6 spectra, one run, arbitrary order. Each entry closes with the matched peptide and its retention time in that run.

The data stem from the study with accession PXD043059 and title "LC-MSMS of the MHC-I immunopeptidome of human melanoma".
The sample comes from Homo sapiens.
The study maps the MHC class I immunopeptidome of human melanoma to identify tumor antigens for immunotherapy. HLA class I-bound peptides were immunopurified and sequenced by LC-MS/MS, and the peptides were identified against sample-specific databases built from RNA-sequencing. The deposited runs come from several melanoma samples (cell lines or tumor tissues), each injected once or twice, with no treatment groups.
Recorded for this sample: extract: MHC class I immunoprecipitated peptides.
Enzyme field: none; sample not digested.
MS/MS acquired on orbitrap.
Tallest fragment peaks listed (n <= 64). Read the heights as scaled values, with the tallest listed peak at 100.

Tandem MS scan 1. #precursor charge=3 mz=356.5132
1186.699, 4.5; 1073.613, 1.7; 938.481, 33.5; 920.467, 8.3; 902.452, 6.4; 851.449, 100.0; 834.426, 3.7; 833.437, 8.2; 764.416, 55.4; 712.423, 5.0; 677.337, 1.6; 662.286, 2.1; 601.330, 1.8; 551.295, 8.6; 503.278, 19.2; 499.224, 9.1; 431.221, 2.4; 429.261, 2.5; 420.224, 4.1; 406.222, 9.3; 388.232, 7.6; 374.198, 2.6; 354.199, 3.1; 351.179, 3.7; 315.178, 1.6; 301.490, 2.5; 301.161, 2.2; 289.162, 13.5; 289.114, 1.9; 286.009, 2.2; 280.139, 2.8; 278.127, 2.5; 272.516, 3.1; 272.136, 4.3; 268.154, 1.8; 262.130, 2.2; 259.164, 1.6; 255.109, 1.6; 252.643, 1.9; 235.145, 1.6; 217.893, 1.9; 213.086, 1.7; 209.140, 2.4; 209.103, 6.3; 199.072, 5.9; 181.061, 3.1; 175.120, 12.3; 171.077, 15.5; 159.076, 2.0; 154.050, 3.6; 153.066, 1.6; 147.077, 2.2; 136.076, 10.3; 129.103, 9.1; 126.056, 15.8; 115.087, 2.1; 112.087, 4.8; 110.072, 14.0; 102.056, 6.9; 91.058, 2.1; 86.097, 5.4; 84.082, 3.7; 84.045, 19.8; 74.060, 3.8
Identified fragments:
175.120 y1+ +R
289.162 y2+ +N
388.232 y3+ +V
551.295 y4+ +Y
354.199 y5++ +R
764.416 y6+ +G
851.449 y7+ +S
938.481 y8+ +S
272.136 y2-NH3+
374.198 y6-NH3++
833.437 y7-H2O+
834.426 y7-NH3+
920.467 y8-H2O+
199.072 b2-H2O+
499.224 b5-H2O+
662.286 b6-H2O+
102.056 a1+
301.161 internal SGR
84.045 imm. E-H2O
112.087 imm. R-NH3
136.076 imm. Y
Ranking: {"ESSGRYVNR": "99%"}
Another precursor seems to contribute: HAAAPDPKCR (3+), giving b2+ 209.103, y2+ 278.127, b3+ 280.139, b4+ 351.179, y3+ 406.222, y4+ 503.278
Eluted at 15.9 min

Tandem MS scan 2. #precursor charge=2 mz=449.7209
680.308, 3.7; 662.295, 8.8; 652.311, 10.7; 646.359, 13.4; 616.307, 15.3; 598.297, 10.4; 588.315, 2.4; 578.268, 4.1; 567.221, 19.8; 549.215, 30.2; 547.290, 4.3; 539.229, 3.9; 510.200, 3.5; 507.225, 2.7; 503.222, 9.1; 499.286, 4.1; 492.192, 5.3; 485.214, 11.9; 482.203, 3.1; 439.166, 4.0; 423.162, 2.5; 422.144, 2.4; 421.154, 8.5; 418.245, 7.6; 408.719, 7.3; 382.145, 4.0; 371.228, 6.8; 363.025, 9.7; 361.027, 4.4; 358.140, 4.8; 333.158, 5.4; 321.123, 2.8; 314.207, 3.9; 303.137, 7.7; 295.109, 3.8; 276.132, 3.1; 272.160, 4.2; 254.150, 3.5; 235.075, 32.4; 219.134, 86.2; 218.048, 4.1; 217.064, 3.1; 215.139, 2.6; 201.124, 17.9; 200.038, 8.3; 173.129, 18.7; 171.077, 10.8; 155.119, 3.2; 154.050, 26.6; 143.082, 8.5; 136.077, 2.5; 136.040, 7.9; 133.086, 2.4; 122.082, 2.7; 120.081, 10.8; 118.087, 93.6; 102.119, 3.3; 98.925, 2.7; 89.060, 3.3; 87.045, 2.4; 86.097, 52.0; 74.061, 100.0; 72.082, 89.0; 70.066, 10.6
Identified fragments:
118.087 y1+ +V
219.134 y2+ +T
235.075 b2+ +SM(ox)
382.145 b3+ +F
439.166 b4+ +G
510.200 b5+ +A
567.221 b6+ +G
680.308 b7+ +L
201.124 y2-H2O+
314.207 y3-H2O+
371.228 y4-H2O+
499.286 y6-H2O+
646.359 y7-H2O+
171.077 b2-CH4SO+
217.064 b2-H2O+
421.154 b4-H2O+
492.192 b5-H2O+
503.222 b6-CH4SO+
549.215 b6-H2O+
616.307 b7-CH4SO+
662.295 b7-H2O+
539.229 a6+
652.311 a7+
215.139 internal LT
254.150 internal GLT-H2O
272.160 internal GLT
276.132 internal FGA
295.109 internal M(ox)F
333.158 internal FGAG
72.082 imm. V
74.061 imm. T
86.097 imm. L/I
120.081 imm. F
Ranking: {"SM(ox)FGAGLTV": "99%"}
Eluted at 73.0 min

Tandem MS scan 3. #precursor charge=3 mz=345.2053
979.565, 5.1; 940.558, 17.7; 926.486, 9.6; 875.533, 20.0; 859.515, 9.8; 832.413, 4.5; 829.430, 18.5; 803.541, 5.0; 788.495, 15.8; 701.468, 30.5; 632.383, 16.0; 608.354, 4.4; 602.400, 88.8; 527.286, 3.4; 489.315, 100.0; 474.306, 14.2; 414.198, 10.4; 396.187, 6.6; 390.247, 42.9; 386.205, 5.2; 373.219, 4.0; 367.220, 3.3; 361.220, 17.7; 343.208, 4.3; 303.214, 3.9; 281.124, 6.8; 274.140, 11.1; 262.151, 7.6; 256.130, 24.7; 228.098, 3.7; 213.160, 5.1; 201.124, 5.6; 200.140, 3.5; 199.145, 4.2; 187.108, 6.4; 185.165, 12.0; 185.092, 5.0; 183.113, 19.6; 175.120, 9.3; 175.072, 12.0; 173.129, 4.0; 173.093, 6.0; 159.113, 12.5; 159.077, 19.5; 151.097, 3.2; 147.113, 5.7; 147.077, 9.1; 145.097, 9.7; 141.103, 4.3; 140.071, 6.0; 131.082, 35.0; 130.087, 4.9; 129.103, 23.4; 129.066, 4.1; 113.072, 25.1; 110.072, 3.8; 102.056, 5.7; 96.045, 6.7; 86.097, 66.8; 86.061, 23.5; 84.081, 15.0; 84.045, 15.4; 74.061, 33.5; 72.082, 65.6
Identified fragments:
147.113 y1+ +K
74.061 y1++
303.214 y2+ +R
390.247 y3+ +S
489.315 y4+ +V
602.400 y5+ +I
701.468 y6+ +V
788.495 y7+ +S
875.533 y8+ +S
159.077 b2+ +GT
129.103 y1-H2O+
130.087 y1-NH3+
373.219 y3-NH3+
228.098 b3-H2O+
414.198 b5-H2O+
527.286 b6-H2O+
131.082 a2+
147.077 internal SS-CO
159.113 internal SV-CO
175.072 internal SS
185.165 internal VI-CO
187.108 internal SV
213.160 internal VI
256.130 internal SSV-H2O
274.140 internal SSV
343.208 internal VSR
72.082 imm. V
84.081 imm. K-NH3
86.097 imm. L/I
Ranking: {"GTSSVIVSRK": "99%"}
Eluted at 24.4 min

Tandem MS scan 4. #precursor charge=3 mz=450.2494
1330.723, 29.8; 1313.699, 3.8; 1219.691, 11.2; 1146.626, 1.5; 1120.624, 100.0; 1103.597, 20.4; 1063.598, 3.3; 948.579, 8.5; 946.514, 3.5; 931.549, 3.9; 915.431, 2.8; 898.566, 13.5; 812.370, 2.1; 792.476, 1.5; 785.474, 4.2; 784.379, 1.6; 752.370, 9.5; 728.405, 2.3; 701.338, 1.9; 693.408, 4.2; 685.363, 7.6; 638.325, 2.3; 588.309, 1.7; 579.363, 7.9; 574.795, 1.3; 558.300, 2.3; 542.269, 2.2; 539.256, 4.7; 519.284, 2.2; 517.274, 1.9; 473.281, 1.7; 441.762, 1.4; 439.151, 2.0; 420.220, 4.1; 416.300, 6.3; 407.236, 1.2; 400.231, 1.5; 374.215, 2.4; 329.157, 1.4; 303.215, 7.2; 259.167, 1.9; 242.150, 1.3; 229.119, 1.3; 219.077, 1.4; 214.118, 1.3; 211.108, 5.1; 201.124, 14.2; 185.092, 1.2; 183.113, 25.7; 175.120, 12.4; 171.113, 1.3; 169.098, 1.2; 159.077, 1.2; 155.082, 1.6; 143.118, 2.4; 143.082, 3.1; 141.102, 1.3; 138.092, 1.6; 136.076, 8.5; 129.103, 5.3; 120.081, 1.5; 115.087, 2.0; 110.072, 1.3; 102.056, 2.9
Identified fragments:
175.120 y1+ +R
303.215 y2+ +K
416.300 y3+ +I
579.363 y4+ +Y
693.408 y5+ +N
792.476 y6+ +V
948.579 y7+ +R
1063.598 y8+ +D
1120.624 y9+ +G
374.215 y9+++
1219.691 y10+ +V
407.236 y10+++
229.119 b2+ +EV
931.549 y7-NH3+
1103.597 y9-NH3+
211.108 b2-H2O+
539.256 b5-H2O+
638.325 b6-H2O+
752.370 b7-H2O+
915.431 b8-H2O+
102.056 a1+
201.124 a2+
214.118 internal VN
329.157 internal GDR
136.076 imm. Y
Ranking: {"EVGDRVNYIKR": "99%"}
Eluted at 32.2 min

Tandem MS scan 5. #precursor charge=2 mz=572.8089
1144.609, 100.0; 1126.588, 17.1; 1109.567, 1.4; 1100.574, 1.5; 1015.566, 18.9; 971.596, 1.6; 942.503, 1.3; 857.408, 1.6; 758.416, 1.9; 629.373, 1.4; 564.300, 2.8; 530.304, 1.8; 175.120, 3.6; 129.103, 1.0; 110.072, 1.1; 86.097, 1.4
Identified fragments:
175.120 y1+ +R
530.304 y4+ +QNL
629.373 y5+ +V
758.416 y6+ +E
1015.566 y8+ +TR
857.408 b7+
564.300 prec-NH3++
1144.609 prec+
86.097 imm. L/I
Ranking: {"ETREVQNLR": "98%"}
Eluted at 24.2 min

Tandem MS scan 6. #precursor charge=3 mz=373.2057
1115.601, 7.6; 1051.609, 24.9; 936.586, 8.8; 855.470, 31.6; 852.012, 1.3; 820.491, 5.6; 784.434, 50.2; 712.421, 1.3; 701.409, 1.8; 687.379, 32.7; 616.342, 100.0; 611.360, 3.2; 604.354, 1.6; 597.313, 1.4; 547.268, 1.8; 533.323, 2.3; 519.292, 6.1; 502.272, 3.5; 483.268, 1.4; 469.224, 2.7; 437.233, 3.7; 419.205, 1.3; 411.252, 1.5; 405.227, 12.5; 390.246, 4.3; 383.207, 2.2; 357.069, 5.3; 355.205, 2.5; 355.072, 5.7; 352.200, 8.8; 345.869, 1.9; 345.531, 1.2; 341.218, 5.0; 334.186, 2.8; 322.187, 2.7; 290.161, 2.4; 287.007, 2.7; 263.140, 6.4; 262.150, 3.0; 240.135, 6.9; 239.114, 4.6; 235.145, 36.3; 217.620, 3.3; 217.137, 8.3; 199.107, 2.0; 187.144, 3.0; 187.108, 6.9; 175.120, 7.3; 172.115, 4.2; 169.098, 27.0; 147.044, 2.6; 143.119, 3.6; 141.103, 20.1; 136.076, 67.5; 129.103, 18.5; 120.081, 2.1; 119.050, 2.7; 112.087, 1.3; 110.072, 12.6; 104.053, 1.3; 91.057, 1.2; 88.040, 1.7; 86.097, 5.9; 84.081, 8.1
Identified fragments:
175.120 y1+ +R
262.150 y2+ +S
390.246 y3+ +K
519.292 y4+ +E
616.342 y5+ +P
687.379 y6+ +A
784.434 y7+ +P
855.470 y8+ +A
263.140 b2+ +YV
502.272 b5+ +APA
235.145 a2+
141.103 internal AP-CO
169.098 internal AP
240.135 internal APA
84.081 imm. K-NH3
112.087 imm. R-NH3
136.076 imm. Y
Ranking: {"YVAPAPEKSR": "99%"}
Eluted at 25.1 min